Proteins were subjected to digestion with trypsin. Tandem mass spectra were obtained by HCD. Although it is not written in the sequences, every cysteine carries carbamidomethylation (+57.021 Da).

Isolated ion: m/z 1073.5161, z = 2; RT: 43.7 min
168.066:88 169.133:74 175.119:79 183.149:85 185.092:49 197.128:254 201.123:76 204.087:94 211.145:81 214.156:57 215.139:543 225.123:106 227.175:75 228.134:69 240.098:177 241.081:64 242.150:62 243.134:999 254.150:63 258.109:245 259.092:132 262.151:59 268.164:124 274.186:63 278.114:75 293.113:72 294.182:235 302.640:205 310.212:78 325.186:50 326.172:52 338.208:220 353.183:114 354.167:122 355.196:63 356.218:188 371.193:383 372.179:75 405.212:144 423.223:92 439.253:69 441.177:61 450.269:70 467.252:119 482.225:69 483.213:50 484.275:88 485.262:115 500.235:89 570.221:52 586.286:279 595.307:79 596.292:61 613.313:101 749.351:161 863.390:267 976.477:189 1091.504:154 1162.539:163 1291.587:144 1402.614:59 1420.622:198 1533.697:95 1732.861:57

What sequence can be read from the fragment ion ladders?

The neutral mass is 2145.018 Da for the 2+ precursor at m/z 1073.5161.

y-ion ladder, read starting at the C-terminus, from H2O plus a proton (19.018):
y2 294.182: +275.164 = a gap, perhaps F + K
y3 423.223: +129.041 = E
y4 586.286: +163.063 = Y
y5 749.351: +163.065 = Y
y6 863.390: +114.039 = N
y7 976.477: +113.087 = L/I
y8 1091.504: +115.027 = D
y9 1162.539: +71.035 = A
y10 1291.587: +129.048 = E
y11 1420.622: +129.035 = E
y12 1533.697: +113.075 = L/I
Spacing between the final y ion and MH+: 612.33 = a gap, not read here

b fragments, read from the N-terminus, starting with one proton (1.007):
b2 243.134: +242.127 = a gap, perhaps E + L/I, or K + N
b3 356.218: +113.084 = L/I
b4 485.262: +129.044 = E
b5 613.313: +128.051 = Q

Reading, N- to C-terminus: <242.127>LEQLEEADLNYYE<275.164> (unresolved stretches are given as masses). Any L could be I.

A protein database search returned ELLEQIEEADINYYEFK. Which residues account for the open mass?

The gap of 242.127 is EL, calculated 242.127.
The gap of 275.164 is FK, calculated 275.163.
Total: 2145.015 Da calculated, 2145.018 Da from the precursor.

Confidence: very strong
Fragment assignments: [(294.182, "y2"), (423.223, "y3"), (586.286, "y4"), (749.351, "y5"), (863.390, "y6"), (976.477, "y7"), (1091.504, "y8"), (1162.539, "y9"), (1291.587, "y10"), (1420.622, "y11"), (1533.697, "y12"), (243.134, "b2"), (356.218, "b3"), (485.262, "b4"), (613.313, "b5"), (405.212, "y3-18"), (1402.614, "y11-18"), (225.123, "b2-18"), (338.208, "b3-18"), (467.252, "b4-18"), (595.307, "b5-18"), (596.292, "b5-17"), (215.139, "a2"), (214.156, "int(QI-28)"), (227.175, "int(LL)"), (228.134, "int(IN)"), (240.098, "int(EQ-18)"), (241.081, "int(EE-18)"), (242.150, "int(QI)"), (258.109, "int(EQ)"), (259.092, "int(EE)"), (278.114, "int(NY)"), (293.113, "int(YE)"), (353.183, "int(LEQ-18)"), (371.193, "int(LEQ)"), (441.177, "int(NYY)"), (484.275, "int(LLEQ)"), (500.235, "int(EQIE)"), (570.221, "int(NYYE)")]